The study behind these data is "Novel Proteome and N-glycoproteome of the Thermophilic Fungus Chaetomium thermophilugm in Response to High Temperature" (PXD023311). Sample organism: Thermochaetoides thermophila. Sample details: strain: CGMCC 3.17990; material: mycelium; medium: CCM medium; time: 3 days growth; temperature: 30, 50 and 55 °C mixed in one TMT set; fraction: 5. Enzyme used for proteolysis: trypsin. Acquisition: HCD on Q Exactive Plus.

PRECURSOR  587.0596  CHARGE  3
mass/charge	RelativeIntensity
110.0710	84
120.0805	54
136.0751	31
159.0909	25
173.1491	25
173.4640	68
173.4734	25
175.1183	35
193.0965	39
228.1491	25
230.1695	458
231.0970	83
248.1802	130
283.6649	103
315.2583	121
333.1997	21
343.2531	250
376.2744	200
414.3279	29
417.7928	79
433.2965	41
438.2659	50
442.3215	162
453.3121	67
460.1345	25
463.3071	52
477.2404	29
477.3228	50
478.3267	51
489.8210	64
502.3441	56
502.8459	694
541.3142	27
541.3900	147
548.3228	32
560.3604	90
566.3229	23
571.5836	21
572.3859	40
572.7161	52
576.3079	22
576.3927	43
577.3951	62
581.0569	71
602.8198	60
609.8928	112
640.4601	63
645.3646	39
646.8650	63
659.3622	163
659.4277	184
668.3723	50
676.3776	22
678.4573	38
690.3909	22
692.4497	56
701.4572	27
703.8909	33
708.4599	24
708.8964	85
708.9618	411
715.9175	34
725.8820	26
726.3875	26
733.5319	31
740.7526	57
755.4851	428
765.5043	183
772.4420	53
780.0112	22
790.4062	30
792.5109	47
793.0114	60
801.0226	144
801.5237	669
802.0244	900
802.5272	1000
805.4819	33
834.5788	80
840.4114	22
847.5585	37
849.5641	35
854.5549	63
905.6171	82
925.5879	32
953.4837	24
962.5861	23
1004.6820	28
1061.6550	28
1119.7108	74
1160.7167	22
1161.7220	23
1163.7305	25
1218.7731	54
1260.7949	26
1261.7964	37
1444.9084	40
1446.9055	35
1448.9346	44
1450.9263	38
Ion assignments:
- y1, 376.2744
- y2, 733.5319
- y3, 834.5788
- y3 2+, 417.7928
- y4, 905.6171
- y4 2+, 453.3121
- y5, 1004.6820
- y5 2+, 502.8459
- y6, 1119.7108
- y6 2+, 560.3604
- y7, 1218.7731
- y7 2+, 609.8928
- y8 2+, 659.4277
- y9 2+, 708.9618
- b1, 343.2531
- b2, 442.3215
- b3, 541.3900
- b4, 640.4601
- b5, 755.4851
- b6, 854.5549
- b7, 925.5879
- b9 2+, 692.4497
- a1, 315.2583
- a2, 414.3279
- precursor-H2O 3+, 581.0569
- tag ion, 230.1695
Possible sequences:
1) [TMT6plex]-IVVVDVATK[TMT6plex]K[TMT6plex] | 0.99
Elemental formula: C73[13C]12H150N15[15N]3O20 | Calculated monoisotopic mass: 1758.1587 Da | Matched intensity: 41% | Protein match: Probable dipeptidyl-aminopeptidase B (CTHT_0021920, G0S3Y9) | Location: 317-326 | Protein's organism: Chaetomium thermophilum | Precursor neutral mass: 1758.157 Da | Order not fixed by the main ion series: none